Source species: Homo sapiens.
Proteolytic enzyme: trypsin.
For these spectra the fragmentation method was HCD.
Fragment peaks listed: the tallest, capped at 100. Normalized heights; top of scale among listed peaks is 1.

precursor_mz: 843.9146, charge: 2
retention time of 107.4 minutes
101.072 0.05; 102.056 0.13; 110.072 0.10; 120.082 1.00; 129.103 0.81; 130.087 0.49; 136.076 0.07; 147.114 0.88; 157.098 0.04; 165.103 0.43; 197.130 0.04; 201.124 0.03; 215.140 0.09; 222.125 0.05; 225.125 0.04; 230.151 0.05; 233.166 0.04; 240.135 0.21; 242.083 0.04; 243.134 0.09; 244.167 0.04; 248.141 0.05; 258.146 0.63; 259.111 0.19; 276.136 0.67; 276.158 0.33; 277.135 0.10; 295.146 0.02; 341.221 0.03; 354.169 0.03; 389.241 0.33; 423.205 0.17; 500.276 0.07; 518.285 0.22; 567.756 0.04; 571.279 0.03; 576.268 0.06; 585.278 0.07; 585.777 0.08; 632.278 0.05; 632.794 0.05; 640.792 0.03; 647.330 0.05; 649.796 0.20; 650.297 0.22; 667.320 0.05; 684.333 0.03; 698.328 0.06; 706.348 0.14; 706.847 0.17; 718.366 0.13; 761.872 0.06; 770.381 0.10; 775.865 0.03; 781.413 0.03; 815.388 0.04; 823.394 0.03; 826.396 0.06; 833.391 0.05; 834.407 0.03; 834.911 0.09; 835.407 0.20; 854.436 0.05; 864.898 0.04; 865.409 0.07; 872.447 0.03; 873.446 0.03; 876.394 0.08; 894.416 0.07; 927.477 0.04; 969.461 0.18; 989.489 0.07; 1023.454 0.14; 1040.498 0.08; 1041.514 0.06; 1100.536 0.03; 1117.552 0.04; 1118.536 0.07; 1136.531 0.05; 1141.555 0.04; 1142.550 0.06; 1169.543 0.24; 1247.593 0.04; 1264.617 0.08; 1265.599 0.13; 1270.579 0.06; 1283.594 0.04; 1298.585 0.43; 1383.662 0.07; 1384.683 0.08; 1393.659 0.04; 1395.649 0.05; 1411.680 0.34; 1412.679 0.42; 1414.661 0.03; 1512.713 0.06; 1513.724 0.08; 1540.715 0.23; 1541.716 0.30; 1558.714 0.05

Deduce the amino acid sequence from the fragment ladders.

At charge 2+, a precursor m/z of 843.9146 gives a neutral mass of 1685.815 Da.

y ions in order from the C-terminus, measured from water plus a proton (19.018):
y1 147.114: +128.096 = K
y2 276.158: +129.044 = E
y3 389.241: +113.083 = L/I
y4 518.285: +129.044 = E
y5 647.330: +129.045 = E
y6 718.366: +71.036 = A
y7 833.391: +115.025 = D
y8 989.489: +156.098 = R
y9 1117.552: +128.063 = Q
y10 1264.617: +147.065 = F
From the last y ion to the intact peptide (MH+): 422.20 = a gap that this step does not resolve

b ions, from the N-terminus, starting at a proton (1.007):
b2 276.136: +275.129 = possibly F + Q, or K + M(+15.99)
b3 423.205: +147.069 = F
b5 698.328: +275.123 = possibly F + Q, or K + M(+15.99)
b6 854.436: +156.108 = R
b7 969.461: +115.025 = D
b8 1040.498: +71.037 = A
b9 1169.543: +129.045 = E
b10 1298.585: +129.042 = E
b11 1411.680: +113.095 = L/I
b12 1540.715: +129.035 = E
Beyond the last b ion, up to the whole peptide (MH+, less water): 128.10 = K

Result: [gap 275.129]FFQRDAEELEK, incomplete where a mass is shown. Each L may be isoleucine.

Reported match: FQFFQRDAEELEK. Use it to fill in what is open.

- FQ: calculated 275.127, observed 275.129
Its calculated mass is 1685.805 Da, and the precursor gives 1685.815.

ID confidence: 99%
Peak identities: 147.114 is y1, 276.158 is y2, 389.241 is y3, 518.285 is y4, 647.330 is y5, 718.366 is y6, 833.391 is y7, 989.489 is y8, 1117.552 is y9, 1264.617 is y10, 770.381 is y12++, 276.136 is b2, 423.205 is b3, 698.328 is b5, 854.436 is b6, 969.461 is b7, 1040.498 is b8, 1169.543 is b9, 585.278 is b9++, 1298.585 is b10, 649.796 is b10++, 1411.680 is b11, 706.348 is b11++, 1540.715 is b12, 129.103 is y1-H2O, 130.087 is y1-NH3, 258.146 is y2-H2O, 500.276 is y4-H2O, 815.388 is y7-H2O, 1100.536 is y9-NH3, 1247.593 is y10-NH3, 761.872 is y12-NH3++, 259.111 is b2-NH3, 576.268 is b9-H2O++, 640.792 is b10-H2O++, 1393.659 is b11-H2O, 248.141 is a2, 1141.555 is a9, 1512.713 is a12, 834.911 is precursor-H2O++, 835.407 is precursor-NH3++, 215.140 is internal EL-CO, 225.125 is internal EL-H2O, 243.134 is internal EL, 295.146 is internal FF, 101.072 is Q immonium, 102.056 is E immonium, 120.082 is F immonium, 585.777 is b9++ iso1, 650.297 is b10++ iso1, 706.847 is b11++ iso1, 1142.550 is a9 iso1, 1412.679 is b11 iso1, 1513.724 is a12 iso1, 1541.716 is b12 iso1